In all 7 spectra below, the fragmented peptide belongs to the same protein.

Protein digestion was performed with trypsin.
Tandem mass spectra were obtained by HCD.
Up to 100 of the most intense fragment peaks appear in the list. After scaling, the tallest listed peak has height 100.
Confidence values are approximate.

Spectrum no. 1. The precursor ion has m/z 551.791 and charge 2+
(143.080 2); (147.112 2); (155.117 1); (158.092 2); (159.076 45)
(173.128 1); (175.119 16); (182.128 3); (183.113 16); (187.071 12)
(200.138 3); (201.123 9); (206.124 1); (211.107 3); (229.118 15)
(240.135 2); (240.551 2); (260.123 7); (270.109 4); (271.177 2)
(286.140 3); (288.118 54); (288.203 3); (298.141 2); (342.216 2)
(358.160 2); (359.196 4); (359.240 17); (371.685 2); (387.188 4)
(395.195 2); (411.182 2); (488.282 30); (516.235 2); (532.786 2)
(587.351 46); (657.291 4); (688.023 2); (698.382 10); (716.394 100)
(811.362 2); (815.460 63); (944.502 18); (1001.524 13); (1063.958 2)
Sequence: TGEVEVEAIR
Confidence: 0.99
Peaks accounted for: {"y1-NH3": 158.092, "b2": 159.076, "y1": 175.119, "internal GE": 187.071, "internal EV-CO": 201.123, "internal EV-H2O": 211.107, "internal EV": 229.118, "a3": 260.123, "b3-H2O": 270.109, "y2-NH3": 271.177, "internal GEV": 286.140, "b3": 288.118, "y2": 288.203, "y3-NH3": 342.216, "internal EVE": 358.160, "y3": 359.240, "b4": 387.188, "y4": 488.282, "b5": 516.235, "y5": 587.351, "y6-H2O": 698.382, "y6": 716.394, "y7": 815.460, "y8": 944.502, "y9": 1001.524}

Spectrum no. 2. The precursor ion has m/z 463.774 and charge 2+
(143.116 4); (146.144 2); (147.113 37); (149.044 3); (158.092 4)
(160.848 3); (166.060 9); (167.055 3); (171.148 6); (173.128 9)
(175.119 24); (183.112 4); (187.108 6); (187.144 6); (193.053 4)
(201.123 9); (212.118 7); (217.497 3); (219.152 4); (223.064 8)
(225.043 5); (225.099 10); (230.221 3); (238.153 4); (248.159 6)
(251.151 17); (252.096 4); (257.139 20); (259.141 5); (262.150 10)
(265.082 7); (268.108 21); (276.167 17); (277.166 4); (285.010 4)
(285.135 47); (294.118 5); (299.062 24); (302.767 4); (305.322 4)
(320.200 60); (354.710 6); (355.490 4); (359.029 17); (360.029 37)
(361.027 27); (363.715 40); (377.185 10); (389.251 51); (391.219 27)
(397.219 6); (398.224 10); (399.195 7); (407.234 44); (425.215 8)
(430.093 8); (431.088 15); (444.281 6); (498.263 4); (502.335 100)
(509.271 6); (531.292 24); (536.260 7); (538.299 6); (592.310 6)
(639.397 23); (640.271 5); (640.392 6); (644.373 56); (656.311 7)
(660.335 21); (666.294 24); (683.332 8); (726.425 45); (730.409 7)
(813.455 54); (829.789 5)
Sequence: LSSHLITR
Confidence: 0.99
Peaks accounted for: {"y1-NH3": 158.092, "a2": 173.128, "y1": 175.119, "b2-H2O": 183.112, "b2": 201.123, "internal SH": 225.099, "internal HL": 251.151, "y2-NH3": 259.141, "y2": 276.167, "y5++": 320.200, "y6-H2O++": 354.710, "y6++": 363.715, "y3": 389.251, "a4": 397.219, "y7-H2O++": 398.224, "y7++": 407.234, "b4": 425.215, "y4": 502.335, "b5": 538.299, "y5": 639.397, "y6": 726.425, "y7": 813.455}

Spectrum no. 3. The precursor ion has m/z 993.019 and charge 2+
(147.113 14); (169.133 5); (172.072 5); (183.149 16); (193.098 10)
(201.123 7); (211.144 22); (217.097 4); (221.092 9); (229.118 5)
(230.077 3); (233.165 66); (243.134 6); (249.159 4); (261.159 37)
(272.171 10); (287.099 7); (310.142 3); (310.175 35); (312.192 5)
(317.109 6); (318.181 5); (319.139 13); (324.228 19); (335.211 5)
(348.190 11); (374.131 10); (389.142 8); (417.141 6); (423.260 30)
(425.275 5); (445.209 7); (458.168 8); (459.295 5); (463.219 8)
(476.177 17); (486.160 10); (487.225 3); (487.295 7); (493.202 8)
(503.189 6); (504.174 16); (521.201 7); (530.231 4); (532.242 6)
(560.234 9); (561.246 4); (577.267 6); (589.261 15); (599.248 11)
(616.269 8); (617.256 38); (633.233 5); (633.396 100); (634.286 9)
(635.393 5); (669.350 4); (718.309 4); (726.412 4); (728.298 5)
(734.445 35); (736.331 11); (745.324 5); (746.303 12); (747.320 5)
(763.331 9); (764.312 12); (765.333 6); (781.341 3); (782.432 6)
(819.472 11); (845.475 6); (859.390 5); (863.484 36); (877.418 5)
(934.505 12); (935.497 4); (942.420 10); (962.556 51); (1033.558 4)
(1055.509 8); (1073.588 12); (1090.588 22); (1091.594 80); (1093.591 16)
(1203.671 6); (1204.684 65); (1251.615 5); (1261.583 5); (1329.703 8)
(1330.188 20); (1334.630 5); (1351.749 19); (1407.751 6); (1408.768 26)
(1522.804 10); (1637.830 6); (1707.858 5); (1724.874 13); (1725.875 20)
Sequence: FLSDNGFLEVETPILYK
Confidence: 0.99
Peaks accounted for: {"y1": 147.113, "internal NG": 172.072, "internal PI-CO": 183.149, "internal LS": 201.123, "internal PI": 211.144, "internal EV": 229.118, "internal DN": 230.077, "a2": 233.165, "internal LE": 243.134, "b2": 261.159, "internal DNG": 287.099, "y2": 310.175, "internal TPI": 312.192, "internal SDN": 317.109, "internal GFL": 318.181, "internal NGF": 319.139, "internal PIL": 324.228, "b3": 348.190, "internal SDNG": 374.131, "y3": 423.260, "internal TPIL": 425.275, "b4-H2O": 445.209, "b4": 463.219, "b5-NH3": 560.234, "b5": 577.267, "b6-H2O": 616.269, "b6-NH3": 617.256, "y5": 633.396, "b6": 634.286, "y6": 734.445, "b7-H2O": 763.331, "b7": 781.341, "y7-H2O": 845.475, "y7": 863.484, "b8-NH3": 877.418, "y8": 962.556, "y9-H2O": 1073.588, "y9": 1091.594, "y10": 1204.684, "b12-H2O": 1334.630, "y11": 1351.749, "y12": 1408.768, "y13": 1522.804, "y14": 1637.830, "y15-NH3": 1707.858, "y15": 1724.874, "y15 13C": 1725.875}

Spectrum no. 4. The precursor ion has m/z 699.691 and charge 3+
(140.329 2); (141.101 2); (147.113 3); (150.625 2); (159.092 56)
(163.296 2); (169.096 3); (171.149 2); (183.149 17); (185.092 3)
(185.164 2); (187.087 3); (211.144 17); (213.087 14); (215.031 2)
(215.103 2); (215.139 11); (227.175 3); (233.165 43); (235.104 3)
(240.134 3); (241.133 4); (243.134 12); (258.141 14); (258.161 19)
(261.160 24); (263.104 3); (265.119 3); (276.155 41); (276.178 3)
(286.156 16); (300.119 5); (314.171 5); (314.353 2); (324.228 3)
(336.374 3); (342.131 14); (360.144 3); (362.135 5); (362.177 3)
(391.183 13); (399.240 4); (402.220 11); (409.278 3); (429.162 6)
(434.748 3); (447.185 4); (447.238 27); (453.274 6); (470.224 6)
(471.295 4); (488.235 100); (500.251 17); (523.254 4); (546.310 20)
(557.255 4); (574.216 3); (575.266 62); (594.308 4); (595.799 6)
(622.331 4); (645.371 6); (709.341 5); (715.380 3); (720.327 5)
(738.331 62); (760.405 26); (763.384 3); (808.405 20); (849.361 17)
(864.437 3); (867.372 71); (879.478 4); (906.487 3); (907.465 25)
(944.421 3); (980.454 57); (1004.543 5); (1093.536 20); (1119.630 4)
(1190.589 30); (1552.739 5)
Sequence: FLWVVDFPLLEYSPDEK
Confidence: 0.99
Peaks accounted for: {"y1": 147.113, "imm. W": 159.092, "internal PL-CO": 183.149, "internal SP": 185.092, "y3-H2O++": 187.087, "internal PL": 211.144, "internal PD": 213.087, "internal VD": 215.103, "internal LE-CO": 215.139, "internal LL": 227.175, "a2": 233.165, "internal LE": 243.134, "y2-H2O": 258.141, "internal WV-CO": 258.161, "b2": 261.160, "internal DF": 263.104, "y2": 276.155, "internal WV": 286.156, "internal SPD": 300.119, "internal VVD": 314.171, "internal PLL": 324.228, "internal PDE": 342.131, "y3": 391.183, "internal LWV": 399.240, "internal SPDE": 429.162, "b3": 447.238, "y4-H2O": 470.224, "internal FPLL": 471.295, "y4": 488.235, "internal WVVD": 500.251, "b4": 546.310, "y5-H2O": 557.255, "y5": 575.266, "y10++": 595.799, "b5": 645.371, "y6-H2O": 720.327, "y6": 738.331, "b6": 760.405, "y7-H2O": 849.361, "y7": 867.372, "a7": 879.478, "b7": 907.465, "y8": 980.454, "y9": 1093.536, "y10": 1190.589}

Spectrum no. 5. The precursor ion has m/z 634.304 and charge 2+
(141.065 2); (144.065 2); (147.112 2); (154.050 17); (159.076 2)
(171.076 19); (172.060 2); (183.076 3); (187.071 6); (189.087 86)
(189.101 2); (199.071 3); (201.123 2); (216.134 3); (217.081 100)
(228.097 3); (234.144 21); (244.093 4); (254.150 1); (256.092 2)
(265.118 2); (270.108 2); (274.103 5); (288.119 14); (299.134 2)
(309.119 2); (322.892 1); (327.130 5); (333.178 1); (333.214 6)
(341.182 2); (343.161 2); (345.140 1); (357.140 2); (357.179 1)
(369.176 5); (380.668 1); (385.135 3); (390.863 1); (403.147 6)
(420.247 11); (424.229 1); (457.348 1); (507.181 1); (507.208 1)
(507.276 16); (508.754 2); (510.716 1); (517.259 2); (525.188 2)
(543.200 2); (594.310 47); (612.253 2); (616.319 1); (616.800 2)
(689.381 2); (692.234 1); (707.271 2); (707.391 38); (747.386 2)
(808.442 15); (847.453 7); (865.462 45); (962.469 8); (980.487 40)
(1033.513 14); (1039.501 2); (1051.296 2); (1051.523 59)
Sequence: SEADGTLSSSVSK
Confidence: 0.99
Peaks accounted for: {"internal GT-H2O": 141.065, "y1": 147.112, "internal GT": 159.076, "internal AD": 187.071, "a2": 189.087, "b2-H2O": 199.071, "internal LS": 201.123, "y2-H2O": 216.134, "b2": 217.081, "y2": 234.144, "internal ADG": 244.093, "internal DGT-H2O": 256.092, "b3-H2O": 270.108, "internal DGT": 274.103, "b3": 288.119, "y3": 333.214, "internal ADGT": 345.140, "b4-H2O": 385.135, "b4": 403.147, "y4": 420.247, "y9-H2O++": 424.229, "y5": 507.276, "y11-H2O++": 517.259, "b6-H2O": 543.200, "y6": 594.310, "y7-H2O": 689.381, "y7": 707.391, "y8": 808.442, "y9-H2O": 847.453, "y9": 865.462, "y10-H2O": 962.469, "y10": 980.487, "y11-H2O": 1033.513, "y11": 1051.523}

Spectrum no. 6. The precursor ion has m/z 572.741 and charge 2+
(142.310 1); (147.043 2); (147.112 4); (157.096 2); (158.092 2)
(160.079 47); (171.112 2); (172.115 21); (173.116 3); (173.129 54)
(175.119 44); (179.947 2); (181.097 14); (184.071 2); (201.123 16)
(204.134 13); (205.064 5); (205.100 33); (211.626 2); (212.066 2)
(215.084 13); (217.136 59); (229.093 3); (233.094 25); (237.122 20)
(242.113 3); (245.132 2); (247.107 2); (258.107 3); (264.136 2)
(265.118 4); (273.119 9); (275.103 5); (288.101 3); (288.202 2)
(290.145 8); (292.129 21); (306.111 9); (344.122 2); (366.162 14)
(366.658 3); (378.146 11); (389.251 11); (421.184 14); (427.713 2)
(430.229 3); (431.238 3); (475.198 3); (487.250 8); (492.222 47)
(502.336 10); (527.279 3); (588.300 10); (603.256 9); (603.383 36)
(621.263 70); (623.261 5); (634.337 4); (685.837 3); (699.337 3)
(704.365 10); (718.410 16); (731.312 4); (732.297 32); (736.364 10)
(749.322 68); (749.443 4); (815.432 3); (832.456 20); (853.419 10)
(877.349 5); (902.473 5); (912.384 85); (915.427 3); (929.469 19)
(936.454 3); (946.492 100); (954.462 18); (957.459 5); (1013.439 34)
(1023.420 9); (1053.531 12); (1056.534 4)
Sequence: MTYQEAMDR
Confidence: 0.99
Peaks accounted for: {"y1-NH3": 158.092, "y1": 175.119, "a2": 205.100, "b2-H2O": 215.084, "b2": 233.094, "internal TY-CO": 237.122, "internal TY-H2O": 247.107, "internal QE": 258.107, "internal TY": 265.118, "y2-NH3": 273.119, "y2": 290.145, "internal YQ": 292.129, "y6-H2O++": 366.162, "b3-H2O": 378.146, "y3": 421.184, "y4-NH3": 475.198, "y4": 492.222, "y5-H2O": 603.256, "y5": 621.263, "y6-H2O": 731.312, "y6-NH3": 732.297, "y6": 749.322, "y7": 912.384, "y8": 1013.439}

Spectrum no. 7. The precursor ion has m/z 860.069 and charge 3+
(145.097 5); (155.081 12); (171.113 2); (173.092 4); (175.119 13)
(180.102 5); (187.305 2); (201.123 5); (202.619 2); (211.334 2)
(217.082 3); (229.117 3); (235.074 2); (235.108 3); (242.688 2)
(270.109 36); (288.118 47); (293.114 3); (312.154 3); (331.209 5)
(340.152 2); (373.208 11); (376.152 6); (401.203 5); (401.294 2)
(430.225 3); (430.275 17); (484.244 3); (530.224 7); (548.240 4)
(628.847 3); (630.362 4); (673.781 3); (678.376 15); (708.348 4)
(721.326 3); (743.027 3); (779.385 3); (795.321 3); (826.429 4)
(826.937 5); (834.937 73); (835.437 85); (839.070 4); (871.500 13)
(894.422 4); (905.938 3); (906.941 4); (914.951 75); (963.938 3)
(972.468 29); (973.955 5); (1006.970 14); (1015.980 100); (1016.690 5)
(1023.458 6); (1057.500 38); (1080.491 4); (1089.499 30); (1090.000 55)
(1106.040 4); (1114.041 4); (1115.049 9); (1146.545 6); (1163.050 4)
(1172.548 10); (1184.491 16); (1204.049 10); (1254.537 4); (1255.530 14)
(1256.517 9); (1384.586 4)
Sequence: ATDLM(+15.99)SDC(+57.02)PSEVNRDQLAEVGVR
Confidence: 0.99
Peaks accounted for: {"a2": 145.097, "b2-H2O": 155.081, "b2": 173.092, "y1": 175.119, "internal DL-CO": 201.123, "internal TD": 217.082, "internal DL": 229.117, "internal M(+15.99)S": 235.074, "b3-H2O": 270.109, "b3": 288.118, "y3": 331.209, "a4": 373.208, "internal DLM(+15.99)": 376.152, "b4": 401.203, "y4": 430.275, "b5-CH4SO": 484.244, "b5-H2O": 530.224, "b5": 548.240, "y6": 630.362, "y12++": 678.376, "y15-NH3++": 826.429, "y15-NH3++ 13C": 826.937, "y15++": 834.937, "y15++ 13C": 835.437, "y8": 871.500, "y16-H2O++": 905.938, "y16++": 914.951, "y17++": 972.468, "y18-H2O++": 1006.970, "y18++": 1015.980, "y19-CH4SO++": 1057.500, "y19-H2O++": 1080.491, "y19++": 1089.499, "y19++ 13C": 1090.000}

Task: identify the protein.
Aspartate--tRNA(Asp/Asn) ligase (aspS, Q6MI59, Bdellovibrio bacteriovorus).

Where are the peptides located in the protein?
TGEVEVEAIR (133-142), LSSHLITR (179-186), FLSDNGFLEVETPILYK (196-212), MTYQEAMDR (315-323), SEADGTLSSSVSK (398-410), FLWVVDFPLLEYSPDEK (467-483), ATDLMSDCPSEVNRDQLAEVGVR (605-627).

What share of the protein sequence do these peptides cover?
15% coverage, from 97 of 642 residues.